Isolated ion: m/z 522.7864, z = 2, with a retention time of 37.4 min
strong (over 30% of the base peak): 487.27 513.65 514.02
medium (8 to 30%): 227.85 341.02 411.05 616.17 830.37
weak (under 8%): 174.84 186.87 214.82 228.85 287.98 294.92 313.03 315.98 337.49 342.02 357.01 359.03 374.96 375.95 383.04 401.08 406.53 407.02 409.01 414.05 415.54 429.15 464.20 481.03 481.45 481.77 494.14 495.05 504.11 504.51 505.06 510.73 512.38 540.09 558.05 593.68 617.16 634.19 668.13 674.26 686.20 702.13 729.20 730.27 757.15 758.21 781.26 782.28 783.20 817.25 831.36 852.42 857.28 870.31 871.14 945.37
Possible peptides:
  VDTIEQAIR | 99%
Modifications: none
Precursor error: -2.8 ppm
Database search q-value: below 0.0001
Ions assigned:
mz,ion
174.84,y(1)
186.87,a(2)
214.82,b(2)
315.98,b(3)
341.02,y(3)-H2O
359.03,y(3)
411.05,b(4)-H2O
429.15,b(4)
487.27,y(4)
513.65,precursor-H2O²⁺
540.09,b(5)-H2O
558.05,b(5)
616.17,y(5)
617.16,y(5) 13C
668.13,b(6)-H2O
686.20,b(6)
757.15,b(7)
758.21,b(7) 13C
830.37,y(7)
831.36,y(7) 13C
852.42,b(8)-H2O
870.31,b(8)
871.14,b(8) 13C
945.37,y(8)

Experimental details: The analysed material came from Rhizobium cf. leguminosarum. Whole-cell lysates in SDS buffer, acetone precipitation, urea/thiourea resuspension, TCEP reduction, chloroacetamide alkylation, overnight trypsin digestion, C18 StageTip cleanup; label-free DDA on LTQ Orbitrap Elite. Sample details: material: whole cell lysate; treatment: sulfoquinovose. Proteolytic enzyme: trypsin. The instrument in this experiment was LTQ Orbitrap Elite; ions were fragmented by CID. Low-resolution MS/MS; allow 0.5 m/z on fragment masses.